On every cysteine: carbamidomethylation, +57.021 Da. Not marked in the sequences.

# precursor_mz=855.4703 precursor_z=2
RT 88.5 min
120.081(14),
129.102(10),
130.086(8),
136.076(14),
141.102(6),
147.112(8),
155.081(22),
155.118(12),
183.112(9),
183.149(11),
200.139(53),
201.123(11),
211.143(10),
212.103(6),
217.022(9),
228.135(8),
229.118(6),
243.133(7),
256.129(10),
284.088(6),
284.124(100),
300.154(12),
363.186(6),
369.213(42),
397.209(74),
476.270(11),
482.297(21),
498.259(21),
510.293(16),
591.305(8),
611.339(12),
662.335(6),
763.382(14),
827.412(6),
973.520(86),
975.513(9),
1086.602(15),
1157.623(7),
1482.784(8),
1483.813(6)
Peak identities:
- 129.102: y1-H2O
- 130.086: y1-NH3
- 147.112: y1
- 200.139: a2
- 228.135: b2
- 284.124: int(PGE)
- 300.154: int(GEI)
- 363.186: y3
- 397.209: int(IPGE)
- 476.270: y4
- 498.259: int(PITAD)
- 510.293: int(PGEII)
- 591.305: y5
- 611.339: int(PITADI)
- 662.335: y6
- 763.382: y7
- 973.520: y9
- 1086.602: y10
- 1482.784: y14
Putative peptide: NIPGEIIPITADITDK (0.99)
Modifications: none
Formula: C76H128N18O26
Calculated monoisotopic mass: 1708.9247 Da
Bonds covered: 9 of 15
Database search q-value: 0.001
Source protein: Short chain dehydrogenase/reductase family (KXV57_009305, A0A229Y7K0)
Location: 67-82
Taxon: Aspergillus fumigatus
Precursor neutral mass: 1708.926 Da
Order taken from the database: N1-I2, P3-I6, P8-I9, T14-D15

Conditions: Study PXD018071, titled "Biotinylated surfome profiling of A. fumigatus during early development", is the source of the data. The biological source of the sample is Aspergillus fumigatus CEA10. Peptides were generated by digestion with trypsin. Instrument: Q Exactive HF.